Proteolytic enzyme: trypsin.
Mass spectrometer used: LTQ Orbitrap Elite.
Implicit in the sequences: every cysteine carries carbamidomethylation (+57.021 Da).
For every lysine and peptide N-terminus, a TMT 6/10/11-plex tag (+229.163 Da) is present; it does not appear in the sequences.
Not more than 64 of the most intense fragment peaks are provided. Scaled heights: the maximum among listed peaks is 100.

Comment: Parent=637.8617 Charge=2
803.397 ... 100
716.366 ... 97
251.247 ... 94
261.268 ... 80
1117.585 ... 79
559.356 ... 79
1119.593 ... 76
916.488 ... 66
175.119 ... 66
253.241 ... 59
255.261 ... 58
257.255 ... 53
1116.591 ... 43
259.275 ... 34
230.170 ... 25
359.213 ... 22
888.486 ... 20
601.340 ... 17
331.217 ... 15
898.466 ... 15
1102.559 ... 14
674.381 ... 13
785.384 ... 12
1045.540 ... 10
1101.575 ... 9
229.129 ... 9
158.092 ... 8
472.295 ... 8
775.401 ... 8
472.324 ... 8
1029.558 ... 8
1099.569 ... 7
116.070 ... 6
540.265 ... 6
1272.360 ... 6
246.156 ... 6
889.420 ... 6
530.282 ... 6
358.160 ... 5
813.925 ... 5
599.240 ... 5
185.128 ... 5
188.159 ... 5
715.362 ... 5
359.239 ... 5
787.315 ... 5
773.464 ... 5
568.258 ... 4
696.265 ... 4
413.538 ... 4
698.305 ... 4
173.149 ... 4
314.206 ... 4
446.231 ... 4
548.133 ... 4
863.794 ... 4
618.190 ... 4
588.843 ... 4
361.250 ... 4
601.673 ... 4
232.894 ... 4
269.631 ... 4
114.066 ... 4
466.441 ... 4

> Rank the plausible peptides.
ELEDSLLAR
Assignment confidence: near certain

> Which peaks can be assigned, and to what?
175.119 (y1+), 246.156 (y2+), 359.239 (y3+), 472.324 (y4+), 559.356 (y5+), 674.381 (y6+), 359.213 (b1+), 472.295 (b2+), 601.340 (b3+), 716.366 (b4+), 803.397 (b5+), 916.488 (b6+), 1029.558 (b7+), 158.092 (y1-NH3+), 229.129 (y2-NH3+), 785.384 (b5-H2O+), 898.466 (b6-H2O+), 331.217 (a1+), 775.401 (a5+), 888.486 (a6+), 185.128 (internal LA), 314.206 (internal SLL), 358.160 (internal LED), 230.170 (tag ion)

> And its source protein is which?
Dynein heavy chain, axonemal (MGAL_10B063050, A0A8B6DPS1), residues 3594 to 3602; number of other genes with the same peptide: 2.